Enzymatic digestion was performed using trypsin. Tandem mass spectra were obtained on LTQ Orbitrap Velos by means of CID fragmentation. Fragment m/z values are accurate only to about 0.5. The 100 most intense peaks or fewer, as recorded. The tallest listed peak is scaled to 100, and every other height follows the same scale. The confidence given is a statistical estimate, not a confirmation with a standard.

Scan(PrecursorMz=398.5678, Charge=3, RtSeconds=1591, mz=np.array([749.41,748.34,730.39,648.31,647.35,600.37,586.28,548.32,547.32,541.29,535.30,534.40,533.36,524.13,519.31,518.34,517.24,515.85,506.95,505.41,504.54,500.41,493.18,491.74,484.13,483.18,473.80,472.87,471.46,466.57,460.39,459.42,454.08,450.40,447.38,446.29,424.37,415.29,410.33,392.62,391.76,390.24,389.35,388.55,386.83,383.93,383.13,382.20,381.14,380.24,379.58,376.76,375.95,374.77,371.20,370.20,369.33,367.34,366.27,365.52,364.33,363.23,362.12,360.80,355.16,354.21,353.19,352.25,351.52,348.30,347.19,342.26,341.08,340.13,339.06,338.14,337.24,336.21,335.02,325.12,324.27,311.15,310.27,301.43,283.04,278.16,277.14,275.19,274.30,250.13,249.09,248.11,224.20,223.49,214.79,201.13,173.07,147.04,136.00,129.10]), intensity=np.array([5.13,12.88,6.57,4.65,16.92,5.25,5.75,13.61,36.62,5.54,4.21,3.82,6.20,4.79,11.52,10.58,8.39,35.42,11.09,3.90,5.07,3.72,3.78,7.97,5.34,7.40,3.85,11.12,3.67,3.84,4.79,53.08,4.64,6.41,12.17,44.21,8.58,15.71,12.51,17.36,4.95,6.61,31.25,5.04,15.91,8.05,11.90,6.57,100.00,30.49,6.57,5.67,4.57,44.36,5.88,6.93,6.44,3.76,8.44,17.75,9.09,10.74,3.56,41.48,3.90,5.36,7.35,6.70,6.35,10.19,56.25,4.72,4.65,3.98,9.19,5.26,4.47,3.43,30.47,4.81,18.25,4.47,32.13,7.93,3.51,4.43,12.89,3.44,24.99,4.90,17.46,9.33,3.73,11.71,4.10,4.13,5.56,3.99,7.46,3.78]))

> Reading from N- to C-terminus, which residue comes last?
Lysine, i.e. K.

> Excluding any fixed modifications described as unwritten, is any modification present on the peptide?
No, none.

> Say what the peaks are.
147.04 y1 +K, 248.11 y2 +T, 347.19 y3 +V, 446.29 y4 +V, 547.32 y5 +T, 274.30 y5++, 381.14 y7++ +DV, 459.42 y8++ +R, 515.85 y9++ +L, 277.14 b2 +YL, 647.35 b5 +RDV, 748.34 b6 +T, 374.77 b6++, 424.37 b7++ +V, 506.95 y9-H2O++, 249.09 a2, 415.29 b7-H2O++ or b3-H2O, 392.62 p-H2O+++, 447.38 y4 isotope, 648.31 b5 isotope, 749.41 b6 isotope

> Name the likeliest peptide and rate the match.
{"YLRDVTVVTK": "99%"}

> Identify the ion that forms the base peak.
It is y7++ at m/z 381.14: the last 7 residues (DVTVVTK), charge 2+.